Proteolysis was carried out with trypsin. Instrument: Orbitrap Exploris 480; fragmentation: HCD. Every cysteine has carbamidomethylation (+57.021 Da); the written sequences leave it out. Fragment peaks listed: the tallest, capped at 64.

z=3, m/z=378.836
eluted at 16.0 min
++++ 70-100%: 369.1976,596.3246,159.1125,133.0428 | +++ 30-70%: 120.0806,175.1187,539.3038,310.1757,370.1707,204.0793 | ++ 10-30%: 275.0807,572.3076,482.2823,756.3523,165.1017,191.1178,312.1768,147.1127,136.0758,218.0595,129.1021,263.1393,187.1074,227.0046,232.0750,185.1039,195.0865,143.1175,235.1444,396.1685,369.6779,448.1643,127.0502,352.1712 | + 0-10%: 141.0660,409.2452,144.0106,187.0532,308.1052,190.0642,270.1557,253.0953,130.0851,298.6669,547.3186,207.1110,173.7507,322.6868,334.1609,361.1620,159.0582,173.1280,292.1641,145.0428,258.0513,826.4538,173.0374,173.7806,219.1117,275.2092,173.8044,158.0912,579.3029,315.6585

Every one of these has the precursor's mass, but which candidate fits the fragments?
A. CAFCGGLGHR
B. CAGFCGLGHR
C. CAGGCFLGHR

CAFCGGLGHR, candidate A. The matched b and y ions number 11 for A, 8 for B and 6 for C.

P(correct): 0.99
Marked peaks: 120.0806: imm F; 133.0428: a1; 158.0912: y1-NH3; 175.1187: y1; 185.1039: y3++; 190.0642: int(CG-CO); 191.1178: int(AF-CO); 195.0865: int(GH); 204.0793: a2; 218.0595: int(CG); 219.1117: int(AF); 232.0750: b2; 270.1557: y5++; 275.0807: int(CGG); 298.6669: y6++; 308.1052: int(FC); 312.1768: y2; 352.1712: y3-NH3; 369.1976: y3; 370.1707: y7-NH3++; 482.2823: y4; 539.3038: y5; 579.3029: y6-NH3; 596.3246: y6; 756.3523: y7